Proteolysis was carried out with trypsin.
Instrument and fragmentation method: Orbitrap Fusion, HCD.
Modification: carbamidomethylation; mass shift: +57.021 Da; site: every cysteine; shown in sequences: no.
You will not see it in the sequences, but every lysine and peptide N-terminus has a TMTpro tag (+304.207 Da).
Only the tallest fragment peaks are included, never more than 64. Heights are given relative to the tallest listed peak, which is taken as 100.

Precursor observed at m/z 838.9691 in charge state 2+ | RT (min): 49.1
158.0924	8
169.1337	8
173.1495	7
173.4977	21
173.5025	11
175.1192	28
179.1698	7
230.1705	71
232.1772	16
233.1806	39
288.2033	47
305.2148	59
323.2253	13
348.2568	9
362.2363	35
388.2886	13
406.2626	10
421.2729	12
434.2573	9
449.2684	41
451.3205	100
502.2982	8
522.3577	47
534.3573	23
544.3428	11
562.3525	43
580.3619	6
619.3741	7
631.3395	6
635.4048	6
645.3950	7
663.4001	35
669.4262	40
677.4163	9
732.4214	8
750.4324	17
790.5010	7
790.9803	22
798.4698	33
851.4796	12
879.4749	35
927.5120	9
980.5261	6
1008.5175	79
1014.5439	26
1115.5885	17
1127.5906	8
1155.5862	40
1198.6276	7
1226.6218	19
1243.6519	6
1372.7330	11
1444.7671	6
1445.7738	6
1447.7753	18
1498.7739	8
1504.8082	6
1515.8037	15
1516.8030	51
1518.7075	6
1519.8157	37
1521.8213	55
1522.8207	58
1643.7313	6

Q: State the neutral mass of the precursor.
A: 1675.924 Da, the result of (m/z minus 1.00728) times 2.

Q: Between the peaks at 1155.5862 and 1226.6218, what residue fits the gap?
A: The observed gap, 71.0356, agrees with the residue mass of alanine (A), 71.0371.

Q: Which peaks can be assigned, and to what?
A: y1 +K at 451.3205, y2 +A at 522.3577, y3 +F at 669.4262, y4 +E at 798.4698, y5 +E at 927.5120, y6 +S at 1014.5439, y7 +T at 1115.5885, b1 +G at 362.2363, b2 +S at 449.2684, b3 +L at 562.3525, b4 +T at 663.4001, b5 +S at 750.4324, b6 +E at 879.4749, b7 +E at 1008.5175, b8 +F at 1155.5862, b9 +A at 1226.6218, b3-H2O at 544.3428, b4-H2O at 645.3950, b5-H2O at 732.4214, a2 at 421.2729, a3 at 534.3573, a4 at 635.4048, a6 at 851.4796, a7 at 980.5261, a8 at 1127.5906, a9 at 1198.6276, whole tag at 305.2148

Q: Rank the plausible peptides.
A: GSLTSEEFAK 0.99

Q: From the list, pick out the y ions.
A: y1, y2, y3, y4, y5, y6 and y7.